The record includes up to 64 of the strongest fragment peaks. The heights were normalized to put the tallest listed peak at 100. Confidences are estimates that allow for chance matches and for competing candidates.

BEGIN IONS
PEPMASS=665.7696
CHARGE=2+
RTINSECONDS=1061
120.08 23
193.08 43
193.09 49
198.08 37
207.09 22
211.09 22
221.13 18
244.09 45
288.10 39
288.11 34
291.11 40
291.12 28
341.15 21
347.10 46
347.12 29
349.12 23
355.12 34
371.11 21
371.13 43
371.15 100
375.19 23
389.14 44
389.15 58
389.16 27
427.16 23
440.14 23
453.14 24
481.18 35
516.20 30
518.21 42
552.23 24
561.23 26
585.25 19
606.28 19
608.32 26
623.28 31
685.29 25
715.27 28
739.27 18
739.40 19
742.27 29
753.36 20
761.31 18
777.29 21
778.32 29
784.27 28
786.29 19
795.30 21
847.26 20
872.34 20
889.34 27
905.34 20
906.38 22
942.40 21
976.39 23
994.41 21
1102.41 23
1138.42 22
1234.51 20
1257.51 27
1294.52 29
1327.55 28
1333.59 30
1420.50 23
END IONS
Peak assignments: immonium F at 120.08 | y2 at 193.09 | b2 at 288.10 | b3-H2O at 371.15 | b3 at 389.15 | b4-H2O at 518.21 | y6 at 552.23 | b6-H2O at 761.31 | y8-H2O at 777.29 | y8 at 795.30 | b7-H2O at 889.34 | y9 at 942.40 | b8-H2O at 976.39 | b8 at 994.41 | b10 at 1138.42
Rank 1: (ac)-MNTFQDQSGSSS, 0.99
Mods: acetylation on the N-terminus; Formula: C52H79N15O24S; Precursor error: +7.8 ppm; Share of listed intensity explained: 28%; Bond coverage: 6 of 11; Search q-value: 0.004; Observed mass: 1329.525 Da; Residues whose order the peaks leave open: M1-N2, Q5-D6, Q7-S8, G9-S10

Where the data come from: Species of origin: Homo sapiens. The sample: run type: fraction series; strain: IHW09060; material: HLA-homozygous B lymphoblastoid cells; medium: RPMI with 15% fetal bovine serum and sodium pyruvate; extract: HLA-DQ-bound peptides (SPVL3 antibody affinity eluate); fraction: RP-HPLC fraction 18. Note that the peptides were measured with no protease digestion. Note that the instrument was TripleTOF 5600.